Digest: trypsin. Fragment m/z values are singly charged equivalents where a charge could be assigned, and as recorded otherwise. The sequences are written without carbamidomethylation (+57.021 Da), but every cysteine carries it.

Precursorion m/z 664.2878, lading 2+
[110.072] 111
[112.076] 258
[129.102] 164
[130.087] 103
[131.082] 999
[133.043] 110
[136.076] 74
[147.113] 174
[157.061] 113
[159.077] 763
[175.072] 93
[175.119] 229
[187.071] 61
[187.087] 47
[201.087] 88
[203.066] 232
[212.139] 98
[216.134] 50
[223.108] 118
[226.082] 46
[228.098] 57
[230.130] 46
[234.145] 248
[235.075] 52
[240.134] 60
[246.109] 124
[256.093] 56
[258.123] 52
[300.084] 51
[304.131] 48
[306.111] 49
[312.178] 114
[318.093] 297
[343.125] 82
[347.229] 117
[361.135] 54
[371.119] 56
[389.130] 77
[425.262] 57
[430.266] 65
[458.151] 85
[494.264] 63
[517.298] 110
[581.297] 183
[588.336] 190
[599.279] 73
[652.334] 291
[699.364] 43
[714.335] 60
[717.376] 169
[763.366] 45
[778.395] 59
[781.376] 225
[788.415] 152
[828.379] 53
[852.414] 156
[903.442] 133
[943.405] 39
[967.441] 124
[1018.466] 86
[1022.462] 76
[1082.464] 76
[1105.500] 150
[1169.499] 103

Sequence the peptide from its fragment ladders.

With a charge of 2+, the precursor at m/z 664.2878 amounts to 1326.561 Da as a neutral molecule.

Beginning at water plus a proton (19.018), read the y ions from the C-terminus:
y1 147.113: +128.095 = K
y2 234.145: +87.032 = S
y3 347.229: +113.084 = L/I
y4 494.264: +147.035 = M(+15.99)
y5 581.297: +87.033 = S
y6 652.334: +71.037 = A
y7 781.376: +129.042 = E
y8 852.414: +71.038 = A
y9 967.441: +115.027 = D
y10 1082.464: +115.023 = D
y11 1169.499: +87.035 = S
Remainder from the last y ion to MH+: 158.07 = a gap that may be A + S, or G + T (this step gives no order)

b fragments, read from the N-terminus, starting with one proton (1.007):
b2 159.077: +158.070 = a gap that may be A + S, or G + T (this step gives no order)
b3 246.109: +87.032 = S
b4 361.135: +115.026 = D

So far the sequence reads [gap 158.070]SDDAEASM[+15.9949]LSK, with masses in place of the unread parts. Each L may be isoleucine.

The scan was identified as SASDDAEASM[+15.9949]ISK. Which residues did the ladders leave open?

158.070 Da is SA, whose residues add up to 158.069.
Total: 1326.561 Da calculated, 1326.561 Da from the precursor.

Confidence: almost certain, 99%
Fragment matches: 131.082 is a2+, 159.077 is b2+, 318.093 is internal-SDD, 652.334 is y6+, 234.145 is y2+, 203.066 is internal-SD, 781.376 is y7+, 588.336 is y6-CH4SO+, 581.297 is y5+, 147.113 is y1+, 717.376 is y7-CH4SO+, 129.102 is y1-H2O+, 852.414 is y8+, 788.415 is y8-CH4SO+, 1105.500 is y11-CH4SO+, 903.442 is y9-CH4SO+, 967.441 is y9+, 246.109 is b3+, 347.229 is y3+, 517.298 is y5-CH4SO+, 1169.499 is y11+, 130.087 is y1-NH3+, 175.072 is internal-SD-CO, 201.087 is internal-AE, 1018.466 is y10-CH4SO+, 458.151 is b5-H2O+, 343.125 is b4-H2O+, 389.130 is internal-ASDD, 1082.464 is y10+, 430.266 is y4-CH4SO+, 494.264 is y4+, 187.071 is internal-DA, 228.098 is b3-H2O+, 361.135 is b4+, 235.075 is internal-SM[+15.9949], 300.084 is internal-SDD-H2O, 216.134 is y2-H2O+, 306.111 is internal-ASM[+15.9949], 763.366 is y7-H2O+